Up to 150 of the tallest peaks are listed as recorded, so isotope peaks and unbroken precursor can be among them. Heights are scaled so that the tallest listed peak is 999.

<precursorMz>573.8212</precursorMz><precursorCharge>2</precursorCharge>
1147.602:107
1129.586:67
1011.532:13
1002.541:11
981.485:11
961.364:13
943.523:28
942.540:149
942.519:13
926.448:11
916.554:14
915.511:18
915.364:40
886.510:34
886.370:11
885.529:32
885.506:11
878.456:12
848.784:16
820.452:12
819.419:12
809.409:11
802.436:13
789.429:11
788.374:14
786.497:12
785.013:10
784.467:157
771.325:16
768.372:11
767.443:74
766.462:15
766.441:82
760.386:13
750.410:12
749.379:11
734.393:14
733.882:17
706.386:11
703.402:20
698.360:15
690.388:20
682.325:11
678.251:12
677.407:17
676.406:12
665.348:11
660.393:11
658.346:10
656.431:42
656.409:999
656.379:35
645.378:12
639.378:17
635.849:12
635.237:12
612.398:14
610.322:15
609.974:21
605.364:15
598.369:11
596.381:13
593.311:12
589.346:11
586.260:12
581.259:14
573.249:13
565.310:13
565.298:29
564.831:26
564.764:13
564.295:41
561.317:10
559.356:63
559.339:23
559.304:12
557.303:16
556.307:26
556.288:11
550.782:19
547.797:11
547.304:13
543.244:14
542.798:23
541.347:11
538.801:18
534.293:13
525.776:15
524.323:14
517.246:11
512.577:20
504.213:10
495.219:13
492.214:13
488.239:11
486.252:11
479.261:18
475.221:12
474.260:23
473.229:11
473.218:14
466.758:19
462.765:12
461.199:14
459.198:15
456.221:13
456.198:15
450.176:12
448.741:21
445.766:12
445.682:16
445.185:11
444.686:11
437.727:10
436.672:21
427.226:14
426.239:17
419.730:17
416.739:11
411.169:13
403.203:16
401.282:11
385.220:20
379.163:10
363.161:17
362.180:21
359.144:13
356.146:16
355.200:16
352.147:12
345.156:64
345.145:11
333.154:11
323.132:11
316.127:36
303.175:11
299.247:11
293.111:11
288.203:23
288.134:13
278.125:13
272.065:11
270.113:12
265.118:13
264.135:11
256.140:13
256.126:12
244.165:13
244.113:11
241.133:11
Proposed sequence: GFGTQPGTLIR
How sure: 99%
PTMs: none | Calculated mass: 1145.6193 Da | Error: +7.4 ppm | Explained intensity: 39% | Cleavages seen: 5 of 10 | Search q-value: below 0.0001 | Protein match: T9SS C-terminal target domain-containing protein (D1632_11550, A0A3M7L7T7) | Position in protein: 430-440 | Neutral mass: 1145.628 Da | Residues the ladder does not order: G1-F2, G3-T4, G7-L9, I10-R11
Interpreted peaks: 288.203 [y2]; 345.156 [b4-H2O]; 462.765 [y9-H2O 2+]; 473.218 [b5-H2O]; 541.347 [y5-H2O]; 559.356 [y5]; 639.378 [y6-NH3]; 656.409 [y6]; 766.462 [y7-H2O]; 784.467 [y7]; 942.540 [y9]

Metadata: The sample is from Chryseobacterium nematophagum. Sample conditions: material: culture supernatant (secreted proteins); genotype: wild type; time: overnight culture; extract: TCA precipitation. Proteolysis: trypsin. The peptides were measured on timsTOF HT.